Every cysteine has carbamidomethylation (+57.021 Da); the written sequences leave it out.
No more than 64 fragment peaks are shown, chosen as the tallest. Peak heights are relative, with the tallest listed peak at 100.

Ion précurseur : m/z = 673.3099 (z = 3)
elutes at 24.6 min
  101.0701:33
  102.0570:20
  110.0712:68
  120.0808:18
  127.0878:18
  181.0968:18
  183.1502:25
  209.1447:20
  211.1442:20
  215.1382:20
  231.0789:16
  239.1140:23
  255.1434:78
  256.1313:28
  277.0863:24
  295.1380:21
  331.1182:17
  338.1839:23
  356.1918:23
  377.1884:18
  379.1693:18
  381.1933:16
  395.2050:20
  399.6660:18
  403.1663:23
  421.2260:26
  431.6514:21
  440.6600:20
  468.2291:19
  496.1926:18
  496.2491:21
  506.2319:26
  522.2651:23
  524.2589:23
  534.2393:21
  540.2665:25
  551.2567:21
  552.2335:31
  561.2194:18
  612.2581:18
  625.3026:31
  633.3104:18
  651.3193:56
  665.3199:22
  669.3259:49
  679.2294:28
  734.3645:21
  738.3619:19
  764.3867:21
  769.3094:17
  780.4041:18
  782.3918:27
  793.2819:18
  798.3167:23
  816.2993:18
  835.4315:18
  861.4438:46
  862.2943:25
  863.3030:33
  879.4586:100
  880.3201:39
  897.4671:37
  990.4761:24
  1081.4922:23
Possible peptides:
1. GPTM(+15.99)EM(+15.99)NSIQPIETTTHV - high
PTMs: oxidation on M4 and oxidation on M6; Molecular formula: C83H136N22O32S2; Calculated monoisotopic mass: 2016.9132 Da; Precursor mass error: -2.7 ppm; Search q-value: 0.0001; Measured neutral mass: 2016.908 Da; Order taken from the database: G1-T3, E5-M6, I9-Q10, P11-T15, H17-V18
Annotated peaks:
101.0701  Imm-Q
110.0712  Imm-H
127.0878  a2
255.1434  y2
256.1313  b3
338.1839  y3-H2O
356.1918  y3
403.1663  b4
669.3259  y6-H2O
679.2294  b6
782.3918  y7-H2O
793.2819  b7
862.2943  b8-H2O
863.3030  b8-NH3
879.4586  y8-H2O
880.3201  b8
897.4671  y8

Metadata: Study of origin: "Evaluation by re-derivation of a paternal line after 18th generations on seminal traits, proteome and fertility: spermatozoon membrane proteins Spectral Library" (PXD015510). Derived from Oryctolagus cuniculus cuniculus. Recorded for this sample: strain: paternal line R; material: spermatozoa. The protease used was trypsin. Measurements were performed with TripleTOF 5600 as the instrument.